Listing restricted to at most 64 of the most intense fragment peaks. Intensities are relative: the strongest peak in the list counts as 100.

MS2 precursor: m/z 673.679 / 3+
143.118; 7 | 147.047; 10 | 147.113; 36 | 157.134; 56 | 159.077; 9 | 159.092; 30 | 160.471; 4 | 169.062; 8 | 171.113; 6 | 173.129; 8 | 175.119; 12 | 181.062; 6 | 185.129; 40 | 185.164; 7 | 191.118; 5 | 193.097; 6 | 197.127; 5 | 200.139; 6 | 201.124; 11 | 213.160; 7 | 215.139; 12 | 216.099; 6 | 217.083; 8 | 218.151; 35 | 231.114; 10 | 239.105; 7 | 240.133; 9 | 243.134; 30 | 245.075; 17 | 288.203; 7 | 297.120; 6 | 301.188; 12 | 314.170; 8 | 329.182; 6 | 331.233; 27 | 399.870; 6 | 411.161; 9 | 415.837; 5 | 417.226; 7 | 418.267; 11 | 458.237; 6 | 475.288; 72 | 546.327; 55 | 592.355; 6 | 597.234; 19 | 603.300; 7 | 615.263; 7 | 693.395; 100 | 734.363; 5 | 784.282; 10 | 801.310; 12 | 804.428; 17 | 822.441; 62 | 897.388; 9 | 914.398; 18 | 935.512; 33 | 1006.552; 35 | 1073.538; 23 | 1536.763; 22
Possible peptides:
1. EGQNWGELVALEFAGSLAK, 99%
Modified residues: none | Molecular formula: C91H139N23O29 | Matched intensity: 79% | Bonds covered: 13 of 18 | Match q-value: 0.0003 | Species: Sordaria macrospora | Precursor neutral mass: 2018.015 Da
Annotated peaks:
* 147.11 = y1
* 218.15 = y2
* 331.23 = y3
* 418.27 = y4
* 475.29 = y5
* 546.33 = y6
* 693.40 = y7
* 822.44 = y8
* 935.51 = y9
* 1006.55 = y10
* 615.26 = b5
* 801.31 = b7
* 914.40 = b8
* 200.14 = y2-H2O
* 201.12 = y2-NH3
* 804.43 = y8-H2O
* 169.06 = b2-H2O
* 297.12 = b3-H2O
* 411.16 = b4-H2O
* 597.23 = b5-H2O
* 784.28 = b7-NH3
* 897.39 = b8-NH3
* 159.08 = a2
* 143.12 = internal VA-CO
* 157.13 = internal AL-CO
* 171.11 = internal VA
* 185.13 = internal AL
* 185.16 = internal LV-CO
* 213.16 = internal LV
* 215.14 = internal EL-CO
* 216.10 = internal AGS
* 243.13 = internal EL
* 314.17 = internal ALE
* 329.18 = internal AGSL
* 159.09 = immonium W

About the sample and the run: The origin of the sample is Sordaria macrospora. Conditions of this sample: material: mycelium, biotin affinity-enriched proteins; medium: Biomalt maize medium. Cleavage enzyme: trypsin. The mass spectrometer was Q Exactive HF. Fragment peaks have been charge-reduced to 1+ wherever their charge could be determined.